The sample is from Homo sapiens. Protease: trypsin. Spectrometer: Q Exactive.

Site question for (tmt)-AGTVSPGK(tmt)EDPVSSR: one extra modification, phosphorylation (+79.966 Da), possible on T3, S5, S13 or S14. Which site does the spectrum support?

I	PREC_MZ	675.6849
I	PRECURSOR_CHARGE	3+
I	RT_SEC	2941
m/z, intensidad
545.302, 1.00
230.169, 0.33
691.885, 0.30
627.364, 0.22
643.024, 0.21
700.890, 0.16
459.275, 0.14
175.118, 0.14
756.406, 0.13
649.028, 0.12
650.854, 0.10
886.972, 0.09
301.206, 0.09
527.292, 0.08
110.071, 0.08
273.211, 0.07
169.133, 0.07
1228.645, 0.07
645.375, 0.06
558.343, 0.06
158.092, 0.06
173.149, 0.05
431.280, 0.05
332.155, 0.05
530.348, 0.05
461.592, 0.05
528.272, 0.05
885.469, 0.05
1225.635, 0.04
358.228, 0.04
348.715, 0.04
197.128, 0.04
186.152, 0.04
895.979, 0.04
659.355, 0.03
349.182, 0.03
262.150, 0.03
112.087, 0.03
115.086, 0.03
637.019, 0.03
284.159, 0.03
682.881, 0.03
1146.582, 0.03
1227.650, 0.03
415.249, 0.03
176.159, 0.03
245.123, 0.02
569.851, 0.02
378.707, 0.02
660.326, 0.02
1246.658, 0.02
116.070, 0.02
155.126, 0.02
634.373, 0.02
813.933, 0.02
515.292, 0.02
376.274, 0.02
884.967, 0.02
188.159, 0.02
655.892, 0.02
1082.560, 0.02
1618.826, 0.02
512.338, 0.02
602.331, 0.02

The site turns out to be S5: (tmt)-AGTVS(ph)PGK(tmt)EDPVSSR. On the basis of b3 at 459.275 and b4 at 558.343, the site that fits is S5, not T3. Agreement with y3 at 349.182, y5 at 545.302 and y10^2 at 650.854 is found for S5 but not for S13. S5, not S14, is consistent with y3 at 349.182, y5 at 545.302 and y10^2 at 650.854.

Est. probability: 99%
Peak annotations: imm R-17 = 112.09 | y1-17 = 158.09 | PV-28 internal = 169.13 | y1 = 175.12 | PV internal = 197.13 | intact tag = 230.17 | y2-17 = 245.12 | y2 = 262.15 | a1 = 273.21 | PVS internal = 284.16 | b1 = 301.21 | y3-17 = 332.16 | y3 = 349.18 | b2 = 358.23 | a3 = 431.28 | b3 = 459.28 | PGK(tmt) internal = 512.34 | y5-18 = 527.29 | y5-17 = 528.27 | a4 = 530.35 | y5 = 545.30 | b4 = 558.34 | b8-98^2 = 569.85 | y9^2 = 602.33 | b5-98 = 627.36 | b9-98^2 = 634.37 | precursor-98^3 = 643.02 | y10^2 = 650.85 | GK(tmt)ED internal = 659.36 | y6 = 660.33 | b10-98^2 = 691.89 | PGK(tmt)ED internal = 756.41 | y14-98^2 = 813.93